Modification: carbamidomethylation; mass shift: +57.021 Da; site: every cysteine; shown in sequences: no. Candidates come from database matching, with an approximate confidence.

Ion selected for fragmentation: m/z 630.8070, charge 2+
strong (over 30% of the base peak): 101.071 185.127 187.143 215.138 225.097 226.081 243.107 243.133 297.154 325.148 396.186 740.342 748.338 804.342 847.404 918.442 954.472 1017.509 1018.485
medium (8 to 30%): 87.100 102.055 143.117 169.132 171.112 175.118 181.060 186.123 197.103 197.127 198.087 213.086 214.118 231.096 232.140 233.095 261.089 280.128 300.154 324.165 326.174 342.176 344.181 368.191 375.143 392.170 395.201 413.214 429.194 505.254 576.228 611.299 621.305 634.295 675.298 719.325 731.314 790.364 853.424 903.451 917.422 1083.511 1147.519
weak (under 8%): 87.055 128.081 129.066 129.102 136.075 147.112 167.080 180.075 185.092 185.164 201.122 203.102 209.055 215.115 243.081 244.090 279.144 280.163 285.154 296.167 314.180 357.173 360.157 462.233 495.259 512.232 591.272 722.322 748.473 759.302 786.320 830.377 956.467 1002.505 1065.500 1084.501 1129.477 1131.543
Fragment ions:
y1 +R 175.118
y2 +G 232.140
y3 +C 392.170
y4 +L 505.254
y5 +E 634.295
y6 +N 748.338
y7 +V 847.404
y8 +A 918.442
y9 +V 1017.509
y10 +N 1131.543
b2 +QN 243.107
b3 +V 342.176
b4 +A 413.214
y3-NH3 375.143
y6-NH3 731.314
y7-NH3 830.377
b2-H2O 225.097
b2-NH3 226.081
b3-H2O 324.165
b3-NH3 325.148
b4-H2O 395.201
b4-NH3 396.186
b5-NH3 495.259
a1 101.071
a2 215.115
a3 314.180
p-H2O(2+) 621.305
internal VA-CO 143.117
internal VA 171.112
internal NV-CO 186.123
internal NV 214.118
internal EL-CO 215.138
internal EL 243.133
internal NE 244.090
internal NVA 285.154
internal NEL 357.173
Imm-N 87.055
Imm-E 102.055
Best hit: QNVAVNELCGR isolated at M+1
ID confidence: 0.90
Competing matches: none
Molecular formula: C50H86N18O18S; Monoisotopic mass: 1258.6088 Da; Matched intensity: 58%; Bond coverage: 10 of 10; Protein: Zyxin (ZYX, Q15942); Taxon: Homo sapiens

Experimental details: Sample species: Homo sapiens. Enzyme: trypsin. Fragmentation type: HCD.